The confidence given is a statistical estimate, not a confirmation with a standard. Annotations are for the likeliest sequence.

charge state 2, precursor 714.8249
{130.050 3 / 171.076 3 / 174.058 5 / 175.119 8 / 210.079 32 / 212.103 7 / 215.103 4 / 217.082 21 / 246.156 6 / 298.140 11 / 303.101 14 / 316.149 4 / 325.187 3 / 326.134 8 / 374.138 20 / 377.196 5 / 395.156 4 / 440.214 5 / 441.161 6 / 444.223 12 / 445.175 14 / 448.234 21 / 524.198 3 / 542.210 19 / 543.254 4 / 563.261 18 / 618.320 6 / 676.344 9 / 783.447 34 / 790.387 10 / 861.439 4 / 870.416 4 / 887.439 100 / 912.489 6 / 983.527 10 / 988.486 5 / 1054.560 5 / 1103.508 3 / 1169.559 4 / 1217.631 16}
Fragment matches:
mz,ion
175.119,y1
246.156,y2
377.196,y3
448.234,y4
563.261,y5
676.344,y6
790.387,y7
887.439,y8
444.223,y8++
988.486,y9
1103.508,y10
326.134,b3
441.161,b4
542.210,b5
870.416,y8-NH3
543.254,y10-H2O++
524.198,b5-H2O
298.140,a3
212.103,int(PN)
215.103,int(DV)
217.082,int(DT)
316.149,int(VDT)
325.187,int(PNL)
440.214,int(PNLD)
Peptide candidates: {"(pyro)-QDVDTPNLDAMAR": "very strong, 99%"}
PTMs: cyclisation to pyroglutamate on the N-terminus | Formula: C58H93N17O23S | Precursor mass error: +0.1 ppm | Explained intensity: 62% | Observed mass: 1427.635 Da | Stretches of unproven order: Q1-V3

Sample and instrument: The sample was taken from Homo sapiens. Tandem mass spectra were obtained by HCD.